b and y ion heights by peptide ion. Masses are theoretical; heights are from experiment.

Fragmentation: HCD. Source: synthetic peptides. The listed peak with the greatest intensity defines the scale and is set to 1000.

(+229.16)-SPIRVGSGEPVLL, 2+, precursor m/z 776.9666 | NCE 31
1308.75 : 70 <b11>
1236.73 : 100 <y12>
1112.63 : 120 <b9>
711.42 : 1000 <b12^2>
683.44 : 10 <b4>
654.88 : 960 <b11^2>
605.34 : 320 <b10^2>
556.82 : 450 <b9^2>
527.34 : 10 <b3>
492.30 : 20 <b8^2>
463.78 : 10 <b7^2>
441.31 : 120 <y4>
420.27 : 10 <b6^2>
317.20 : 220 <b1>
245.19 : 170 <y2>
132.10 : 10 <y1>

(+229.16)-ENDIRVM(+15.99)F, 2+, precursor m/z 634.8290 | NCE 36
910.45 : 10 <y7>
701.37 : 80 <b4>
681.38 : 200 <y5>
588.28 : 1000 <b3>
552.29 : 30 <b7^2>
478.77 : 30 <b6^2>
473.26 : 50 <b2>
429.24 : 120 <b5^2>
359.21 : 50 <b1>
313.12 : 20 <y2>
166.09 : 40 <y1>

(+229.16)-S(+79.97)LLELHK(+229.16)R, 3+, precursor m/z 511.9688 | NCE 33
865.46 : 10 <b5>
752.38 : 90 <b4>
680.39 : 60 <b7^2>
623.34 : 40 <b3>
569.37 : 190 <y7^2>
510.25 : 10 <b2>
501.76 : 10 <b6^2>
456.28 : 210 <y5^2>
397.17 : 110 <b1>
391.76 : 1000 <y4^2>
335.22 : 100 <y3^2>
266.69 : 50 <y2^2>
175.12 : 250 <y1>